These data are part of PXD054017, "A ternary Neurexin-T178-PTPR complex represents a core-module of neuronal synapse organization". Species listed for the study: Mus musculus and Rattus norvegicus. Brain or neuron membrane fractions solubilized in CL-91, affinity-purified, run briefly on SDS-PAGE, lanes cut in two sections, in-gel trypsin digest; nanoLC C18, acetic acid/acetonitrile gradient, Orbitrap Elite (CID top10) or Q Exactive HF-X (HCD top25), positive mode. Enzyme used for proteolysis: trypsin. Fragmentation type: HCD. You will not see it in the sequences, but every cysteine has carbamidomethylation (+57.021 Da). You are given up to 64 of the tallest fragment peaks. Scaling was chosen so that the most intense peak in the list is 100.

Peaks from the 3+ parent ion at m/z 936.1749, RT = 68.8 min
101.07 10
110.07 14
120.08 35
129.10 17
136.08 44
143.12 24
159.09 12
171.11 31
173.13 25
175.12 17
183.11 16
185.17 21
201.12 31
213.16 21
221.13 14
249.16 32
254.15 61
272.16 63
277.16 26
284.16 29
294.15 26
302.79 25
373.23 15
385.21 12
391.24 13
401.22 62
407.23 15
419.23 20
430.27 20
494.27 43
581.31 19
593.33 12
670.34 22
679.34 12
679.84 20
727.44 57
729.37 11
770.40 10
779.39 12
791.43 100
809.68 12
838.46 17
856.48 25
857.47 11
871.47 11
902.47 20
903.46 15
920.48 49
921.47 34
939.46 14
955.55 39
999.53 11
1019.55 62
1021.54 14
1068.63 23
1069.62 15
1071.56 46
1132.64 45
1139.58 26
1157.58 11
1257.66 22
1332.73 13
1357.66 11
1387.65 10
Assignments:
101.07 immonium Q
120.08 immonium F
129.10 y1-H2O
143.12 a2
171.11 b2
173.13 int VT-CO
183.11 int VT-H2O
185.17 int VL-CO
201.12 int VT
213.16 int VL
254.15 b3-H2O
272.16 b3
294.15 y2
385.21 int PTVS
391.24 a4
401.22 b4-H2O
407.23 y3
419.23 b4
430.27 y4-CH4SO
494.27 y4
581.31 int PLGNAQ
593.33 y5
727.44 y7-CH4SO
791.43 y7
856.48 y8-CH4SO
871.47 b9
902.47 y8-H2O
920.48 y8
955.55 y9-CH4SO
999.53 b10
1019.55 y9
1068.63 y10-CH4SO
1132.64 y10
Putative peptide: AVTFPLGNAQSSTTVTVLVEPTVSLM(ox)K (confidence 99%)
Mods: oxidation on M26 | Formula: C124H208N30O41S | Bonds covered: 13 of 26 | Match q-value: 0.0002 | Organism: Rattus norvegicus | Observed mass: 2805.503 Da | Stretches of unproven order: A1-V2, P5-A9, S11-V17, P21-T22, M26-K27